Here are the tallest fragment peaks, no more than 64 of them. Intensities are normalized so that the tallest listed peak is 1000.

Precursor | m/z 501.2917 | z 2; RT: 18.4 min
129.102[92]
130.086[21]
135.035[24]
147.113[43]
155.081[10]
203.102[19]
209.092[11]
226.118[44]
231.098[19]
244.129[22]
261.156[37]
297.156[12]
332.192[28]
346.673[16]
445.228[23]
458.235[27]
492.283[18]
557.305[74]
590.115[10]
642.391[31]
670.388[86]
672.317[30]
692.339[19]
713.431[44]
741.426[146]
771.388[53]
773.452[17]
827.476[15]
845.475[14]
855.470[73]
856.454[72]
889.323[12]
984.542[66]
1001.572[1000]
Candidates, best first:
1. RTAEVLANK, probability 0.99
Chemical formula: C42H76N14O14; Precursor error: +2.3 ppm; Share of listed intensity explained: 79%; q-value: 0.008; Organism: Homo sapiens; Observed mass: 1000.569 Da
Assignments: 1001.572 [p]; 741.426 [b7]; 129.102 [y1-H2O]; 670.388 [b6]; 557.305 [b5]; 855.470 [b8]; 713.431 [a7]; 147.113 [y1]; 261.156 [y2]; 642.391 [a6]; 332.192 [y3]; 458.235 [b4]; 244.129 [y2-NH3]; 130.086 [y1-NH3]; 492.283 [p-H2O++]; 827.476 [a8]; 845.475 [y8]

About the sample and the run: Sample source (organism): Homo sapiens. Sample details: material: primary tumor tissue (sigmoid colon); clinical group: colon adenocarcinoma; extract: HLA class I peptides (W6/32 immunoprecipitation). Undigested sample; no protease applied. Run on Orbitrap Ascend.